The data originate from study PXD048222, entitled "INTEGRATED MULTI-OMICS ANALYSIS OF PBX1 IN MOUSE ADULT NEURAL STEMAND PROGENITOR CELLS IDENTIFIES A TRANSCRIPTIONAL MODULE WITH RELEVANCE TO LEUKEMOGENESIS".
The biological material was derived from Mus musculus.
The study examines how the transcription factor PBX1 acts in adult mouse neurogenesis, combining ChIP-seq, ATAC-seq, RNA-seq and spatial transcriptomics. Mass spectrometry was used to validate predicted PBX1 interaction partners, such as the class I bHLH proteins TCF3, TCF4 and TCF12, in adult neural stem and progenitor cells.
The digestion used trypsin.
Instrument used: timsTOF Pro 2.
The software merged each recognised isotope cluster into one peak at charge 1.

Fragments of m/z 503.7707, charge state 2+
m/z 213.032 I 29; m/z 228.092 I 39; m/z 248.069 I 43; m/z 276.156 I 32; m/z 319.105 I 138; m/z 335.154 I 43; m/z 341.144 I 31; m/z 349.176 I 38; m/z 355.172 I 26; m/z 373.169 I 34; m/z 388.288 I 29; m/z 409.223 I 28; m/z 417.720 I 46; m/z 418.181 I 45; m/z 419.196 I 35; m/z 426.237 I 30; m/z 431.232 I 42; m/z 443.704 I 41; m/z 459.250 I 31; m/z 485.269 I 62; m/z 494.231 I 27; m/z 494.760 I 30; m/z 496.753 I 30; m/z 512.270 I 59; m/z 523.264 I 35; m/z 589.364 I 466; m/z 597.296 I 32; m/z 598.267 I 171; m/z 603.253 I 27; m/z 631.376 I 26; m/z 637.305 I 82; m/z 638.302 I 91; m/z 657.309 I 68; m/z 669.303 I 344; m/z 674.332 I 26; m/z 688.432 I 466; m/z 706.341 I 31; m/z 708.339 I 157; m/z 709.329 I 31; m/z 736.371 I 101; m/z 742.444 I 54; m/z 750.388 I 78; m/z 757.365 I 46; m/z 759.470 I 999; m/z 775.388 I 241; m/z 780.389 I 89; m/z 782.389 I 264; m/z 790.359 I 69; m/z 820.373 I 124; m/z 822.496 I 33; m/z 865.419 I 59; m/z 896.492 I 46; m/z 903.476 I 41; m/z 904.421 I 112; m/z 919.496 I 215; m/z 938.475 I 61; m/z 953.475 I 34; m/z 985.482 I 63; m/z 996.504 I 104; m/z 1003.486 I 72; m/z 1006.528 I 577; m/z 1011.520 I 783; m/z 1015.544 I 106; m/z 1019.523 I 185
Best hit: SC[Carbamidomethyl]AVSNLKK
Estimated confidence: secure, 98%
Formula: C41H75N13O14S | Cleavages seen: 5 of 8 | Protein: Mitochondrial 10-formyltetrahydrofolate dehydrogenase (Aldh1l2, Q8K009) | Residues: 682-690 | Neutral mass: 1005.527 Da | Order not shown by the fragments: S5-N6, L7-K9
Fragment assignments:
  248.069 b2+
  319.105 b3+
  388.288 y3+
  494.760 parent-H2O++
  589.364 y5+
  688.432 y6+
  742.444 y7-NH3+
  759.470 y7+
  919.496 y8+
  1006.528 parent+